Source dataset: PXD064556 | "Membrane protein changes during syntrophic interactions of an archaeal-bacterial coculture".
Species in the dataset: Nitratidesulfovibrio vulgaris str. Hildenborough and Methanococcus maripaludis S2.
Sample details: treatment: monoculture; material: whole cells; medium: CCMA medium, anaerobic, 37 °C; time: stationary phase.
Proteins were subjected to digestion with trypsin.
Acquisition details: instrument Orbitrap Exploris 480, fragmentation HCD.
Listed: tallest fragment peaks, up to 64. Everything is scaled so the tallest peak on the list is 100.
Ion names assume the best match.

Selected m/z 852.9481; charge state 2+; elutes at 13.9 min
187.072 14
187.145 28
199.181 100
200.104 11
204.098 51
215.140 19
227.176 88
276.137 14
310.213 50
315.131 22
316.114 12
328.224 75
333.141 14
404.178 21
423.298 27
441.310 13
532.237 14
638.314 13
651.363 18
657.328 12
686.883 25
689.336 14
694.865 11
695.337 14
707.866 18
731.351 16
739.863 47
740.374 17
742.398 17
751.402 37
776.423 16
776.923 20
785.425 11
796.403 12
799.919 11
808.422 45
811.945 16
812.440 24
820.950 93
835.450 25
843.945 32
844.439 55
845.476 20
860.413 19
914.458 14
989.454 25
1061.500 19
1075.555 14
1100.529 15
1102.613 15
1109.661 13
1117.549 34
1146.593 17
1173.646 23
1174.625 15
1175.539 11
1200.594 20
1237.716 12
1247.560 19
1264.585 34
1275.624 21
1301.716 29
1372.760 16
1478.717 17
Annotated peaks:
y2 204.098
y3 333.141
y4 404.178
y5 532.237
y8 860.413
y9 989.454
y10 1117.549
y11 1264.585
y12²⁺ 689.336
y13 1478.717
y13²⁺ 739.863
y14²⁺ 796.403
b2 227.176
b3 328.224
b4 441.310
b7 845.476
b9 1102.613
b10 1173.646
b11 1301.716
b11²⁺ 651.363
b12 1372.760
b12²⁺ 686.883
b13²⁺ 751.402
b14²⁺ 808.422
y2-NH3 187.072
y3-H2O 315.131
y3-NH3 316.114
y10-NH3 1100.529
y11-CH4SO 1200.594
y11-NH3 1247.560
y13-CH4SO²⁺ 707.866
y13-NH3²⁺ 731.351
b3-H2O 310.213
b4-H2O 423.298
b10-CH4SO 1109.661
b11-CH4SO 1237.716
b13-H2O²⁺ 742.398
a2 199.181
precursor-CH4SO²⁺ 820.950
precursor-H2O²⁺ 843.945
precursor-NH3²⁺ 844.439
LT-CO internal 187.145
AQ internal 200.104
LT internal 215.140
M(ox)K internal 276.137
Top candidate: ILTIM(ox)KEKEAQAENA
Conf.: secure
Formula: C72H125N19O26S | Monoisotopic mass: 1703.8764 Da | Mass error: +3.1 ppm | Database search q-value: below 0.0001 | Observed mass: 1703.882 Da